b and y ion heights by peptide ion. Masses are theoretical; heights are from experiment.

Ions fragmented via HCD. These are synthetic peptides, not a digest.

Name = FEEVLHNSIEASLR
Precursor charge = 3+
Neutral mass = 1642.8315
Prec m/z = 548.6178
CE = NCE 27
M/Z  Intensity  label
684.3675  999  y(12)++
277.1183  639  b(2)
575.3148  480  y(5)
748.8888  370  y(13)++
513.7700  340  y(9)++
570.3120  260  y(10)++
446.2722  230  y(4)
619.8462  200  y(11)++
478.7273  120  b(8)++
889.4738  120  y(8)
406.1609  110  b(3)
375.2350  90  y(3)
775.4308  90  y(7)
688.3988  70  y(6)
175.1190  60  y(1)
956.4472  60  b(8)
435.2112  40  b(7)++
1026.5327  40  y(9)
378.1898  30  b(6)++
505.2293  30  b(4)
288.2030  20  y(2)
535.2693  20  b(9)++
599.7906  20  b(10)++
344.7030  10  y(6)++
755.3723  10  b(6)
1069.5312  10  b(9)
1139.6167  10  y(10)

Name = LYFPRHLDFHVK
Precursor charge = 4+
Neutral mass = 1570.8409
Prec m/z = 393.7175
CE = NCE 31
M/Z  Intensity  label
574.8198  999  y(9)++
147.1128  300  y(1)
246.1812  280  y(2)
530.3085  230  y(4)
383.5490  190  y(9)+++
432.5718  170  y(10)+++
648.3540  150  y(10)++
383.2401  120  y(3)
645.3355  120  y(5)
265.6579  110  y(4)++
277.1547  80  b(2)
192.1237  40  y(3)++
379.7134  30  y(6)++
448.2429  30  y(7)++
486.9262  30  y(11)+++
758.4196  30  y(6)
895.4785  30  y(7)

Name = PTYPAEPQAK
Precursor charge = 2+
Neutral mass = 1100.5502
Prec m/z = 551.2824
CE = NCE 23
M/Z  Intensity  label
740.3937  999  y(7)
903.4570  390  y(8)
452.2322  310  y(8)++
199.1077  280  b(2)
362.1711  270  b(3)
1004.5048  120  y(9)
443.2613  110  y(4)
370.7005  70  y(7)++
659.3035  60  b(6)
643.3409  40  y(6)
147.1128  20  y(1)
572.3038  20  y(5)
955.4520  20  b(9)
218.1499  10  y(2)
459.2238  10  b(4)
530.2609  10  b(5)
884.4149  10  b(8)